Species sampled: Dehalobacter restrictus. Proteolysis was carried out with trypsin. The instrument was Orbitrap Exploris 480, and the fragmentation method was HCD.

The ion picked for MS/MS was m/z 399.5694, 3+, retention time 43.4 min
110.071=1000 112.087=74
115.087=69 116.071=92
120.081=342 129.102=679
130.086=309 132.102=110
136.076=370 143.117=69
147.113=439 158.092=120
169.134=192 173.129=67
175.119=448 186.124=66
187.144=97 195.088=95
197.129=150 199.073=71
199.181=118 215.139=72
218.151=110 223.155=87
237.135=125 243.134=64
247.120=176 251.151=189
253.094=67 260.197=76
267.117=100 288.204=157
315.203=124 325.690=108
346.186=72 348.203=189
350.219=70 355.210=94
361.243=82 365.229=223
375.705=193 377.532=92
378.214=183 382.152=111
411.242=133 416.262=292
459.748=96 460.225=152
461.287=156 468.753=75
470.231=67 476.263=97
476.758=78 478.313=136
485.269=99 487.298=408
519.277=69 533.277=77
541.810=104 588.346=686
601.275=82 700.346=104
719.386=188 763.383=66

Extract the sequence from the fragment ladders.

Precursor: m/z 399.5694; charge: 3+; neutral mass: 1195.686 Da.

y ladder (C-terminus first), start = water + proton (19.018):
y1 175.119: +156.101 = R
y2 288.204: +113.085 = L/I
y3 416.262: +128.058 = Q
y4 487.298: +71.036 = A
y5 588.346: +101.048 = T
y6 719.386: +131.040 = M
Difference between MH+ and the last y ion: 477.31 = an open gap

b series | from N-terminus | start H+ (1.007):
b 365.229: +364.222 = an open gap
b 478.313: +113.084 = L/I

What the steps support is <364.222>LMTAQLR; they leave the rest open. Each L may be isoleucine.

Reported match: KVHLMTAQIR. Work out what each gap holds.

The gap of 364.222 is KVH, calculated 364.222.
Whole peptide: calculated 1195.686 Da, measured 1195.686.

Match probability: 0.99
Labelled peaks: {"immonium H": 110.07, "y5": 588.35, "y1": 175.12, "y4": 487.30, "y3": 416.26, "b3": 365.23, "b3-NH3": 348.20, "y6": 719.39, "y2": 288.20, "b4-NH3": 461.29, "b4": 478.31, "y1-NH3": 158.09, "y8++": 485.27, "y8-H2O++": 476.26, "y8-NH3++": 476.76, "immonium R-NH3": 112.09, "int(VHL)": 350.22}